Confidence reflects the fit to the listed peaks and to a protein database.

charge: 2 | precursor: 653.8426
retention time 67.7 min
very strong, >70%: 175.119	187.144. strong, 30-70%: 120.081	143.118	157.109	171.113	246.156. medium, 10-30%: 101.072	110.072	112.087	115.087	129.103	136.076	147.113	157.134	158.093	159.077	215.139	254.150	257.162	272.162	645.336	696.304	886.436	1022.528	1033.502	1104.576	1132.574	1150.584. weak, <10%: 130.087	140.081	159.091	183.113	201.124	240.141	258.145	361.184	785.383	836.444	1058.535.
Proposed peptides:
- RQWWQTFVR	confident, 99%
Modified residues: none
Precursor mass error: -1.9 ppm
Cleavages seen: 7 of 8
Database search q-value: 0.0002
Order taken from the database: W4-Q5
Assignments: 175.12 = y1+ | 120.08 = Imm-F | 157.11 = y1-H2O+ | 101.07 = Imm-Q | 1150.58 = y8+ | 1022.53 = y7+ | 112.09 = Imm-R-NH3 | 158.09 = y1-NH3+ | 1033.50 = b7+ | 257.16 = y2-NH3+ | 1132.57 = b8+ | 645.34 = prec-NH3++ | 1104.58 = a8+ | 886.44 = b6+ | 785.38 = b5+ | 159.09 = Imm-W | 836.44 = y6+

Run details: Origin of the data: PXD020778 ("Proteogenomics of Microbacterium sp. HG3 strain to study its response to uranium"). The sample analysed here came from Microbacterium sp. Sample details: strain: HG3. Enzymatic digestion was performed using trypsin. Data were collected on Q Exactive HF.